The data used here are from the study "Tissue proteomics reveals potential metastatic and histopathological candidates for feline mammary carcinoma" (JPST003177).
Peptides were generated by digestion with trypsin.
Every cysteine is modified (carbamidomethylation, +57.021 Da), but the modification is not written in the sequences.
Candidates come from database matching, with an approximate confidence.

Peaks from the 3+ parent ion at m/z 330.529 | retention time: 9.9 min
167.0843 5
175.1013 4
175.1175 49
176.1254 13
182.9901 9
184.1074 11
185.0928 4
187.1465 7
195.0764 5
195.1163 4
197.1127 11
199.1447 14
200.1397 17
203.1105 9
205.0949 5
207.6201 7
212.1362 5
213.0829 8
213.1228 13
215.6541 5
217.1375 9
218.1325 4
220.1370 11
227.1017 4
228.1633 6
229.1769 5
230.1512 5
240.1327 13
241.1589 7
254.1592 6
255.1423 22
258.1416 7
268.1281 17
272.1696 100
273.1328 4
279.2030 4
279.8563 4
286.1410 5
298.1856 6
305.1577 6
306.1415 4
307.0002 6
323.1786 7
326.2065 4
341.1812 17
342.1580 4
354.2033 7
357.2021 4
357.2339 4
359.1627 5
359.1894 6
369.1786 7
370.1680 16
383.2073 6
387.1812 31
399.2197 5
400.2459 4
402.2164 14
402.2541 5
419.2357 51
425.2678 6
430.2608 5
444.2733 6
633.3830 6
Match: VKETIFPR (very likely)
Modifications: none
Theoretical neutral mass: 988.5706 Da
Share of listed intensity explained: 40%
Residues whose order the peaks leave open: V1-E3, T4-I5
Peak assignments:
167.0843 5 unassigned
175.1013 4 unassigned
175.1175 49 y(1)
176.1254 13 unassigned
182.9901 9 unassigned
184.1074 11 unassigned
185.0928 4 unassigned
187.1465 7 unassigned
195.0764 5 unassigned
195.1163 4 unassigned
197.1127 11 unassigned
199.1447 14 unassigned
200.1397 17 unassigned
203.1105 9 unassigned
205.0949 5 unassigned
207.6201 7 unassigned
212.1362 5 unassigned
213.0829 8 unassigned
213.1228 13 unassigned
215.6541 5 unassigned
217.1375 9 unassigned
218.1325 4 unassigned
220.1370 11 unassigned
227.1017 4 unassigned
228.1633 6 unassigned
229.1769 5 unassigned
230.1512 5 unassigned
240.1327 13 unassigned
241.1589 7 unassigned
254.1592 6 y(2)-H2O
255.1423 22 y(2)-NH3
258.1416 7 unassigned
268.1281 17 unassigned
272.1696 100 y(2)
273.1328 4 unassigned
279.2030 4 unassigned
279.8563 4 unassigned
286.1410 5 unassigned
298.1856 6 unassigned
305.1577 6 unassigned
306.1415 4 unassigned
307.0002 6 unassigned
323.1786 7 unassigned
326.2065 4 unassigned
341.1812 17 int. KET-H2O
342.1580 4 unassigned
354.2033 7 unassigned
357.2021 4 unassigned
357.2339 4 unassigned
359.1627 5 unassigned
359.1894 6 int. KET
369.1786 7 unassigned
370.1680 16 unassigned
383.2073 6 unassigned
387.1812 31 unassigned
399.2197 5 unassigned
400.2459 4 unassigned
402.2164 14 y(3)-NH3
402.2541 5 unassigned
419.2357 51 y(3)
425.2678 6 unassigned
430.2608 5 unassigned
444.2733 6 unassigned
633.3830 6 y(5)